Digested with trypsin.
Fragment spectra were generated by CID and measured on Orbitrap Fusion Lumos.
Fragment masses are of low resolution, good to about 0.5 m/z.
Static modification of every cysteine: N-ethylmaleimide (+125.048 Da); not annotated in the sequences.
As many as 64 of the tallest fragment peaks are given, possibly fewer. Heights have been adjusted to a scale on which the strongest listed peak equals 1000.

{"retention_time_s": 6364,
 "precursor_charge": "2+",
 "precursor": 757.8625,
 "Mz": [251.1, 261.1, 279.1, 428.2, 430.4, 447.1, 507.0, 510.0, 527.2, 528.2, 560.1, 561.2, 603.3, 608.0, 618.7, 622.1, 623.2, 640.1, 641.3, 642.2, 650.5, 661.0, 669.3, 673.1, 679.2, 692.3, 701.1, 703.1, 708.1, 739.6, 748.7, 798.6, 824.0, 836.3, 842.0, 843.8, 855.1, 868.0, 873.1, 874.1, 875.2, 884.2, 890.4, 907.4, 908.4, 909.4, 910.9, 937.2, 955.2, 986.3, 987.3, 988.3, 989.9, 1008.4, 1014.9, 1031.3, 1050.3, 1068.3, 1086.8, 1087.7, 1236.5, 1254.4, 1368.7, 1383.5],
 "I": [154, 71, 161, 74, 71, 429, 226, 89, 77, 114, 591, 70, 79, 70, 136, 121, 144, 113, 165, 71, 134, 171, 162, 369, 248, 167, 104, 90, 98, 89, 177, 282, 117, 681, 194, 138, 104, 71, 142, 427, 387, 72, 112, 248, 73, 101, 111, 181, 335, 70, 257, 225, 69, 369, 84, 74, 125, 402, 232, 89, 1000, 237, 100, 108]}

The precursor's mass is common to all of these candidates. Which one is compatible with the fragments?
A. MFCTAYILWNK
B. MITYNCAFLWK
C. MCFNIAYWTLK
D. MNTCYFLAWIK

A.

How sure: 0.99
Assignments:
  447.1 y3
  560.1 y4
  673.1 y5
  836.3 y6
  907.4 y7
  1008.4 y8
  1236.5 y9
  618.7 y9^2
  1383.5 y10
  692.3 y10^2
  279.1 b2
  507.0 b3
  608.0 b4
  679.2 b5
  842.0 b6
  955.2 b7
  1068.3 b8
  1254.4 b9
  1368.7 b10
  890.4 y7-NH3
  661.0 b5-H2O
  937.2 b7-H2O
  1050.3 b8-H2O
  251.1 a2
  748.7 prec-H2O^2
  561.2 y4 iso1
  908.4 y7 iso1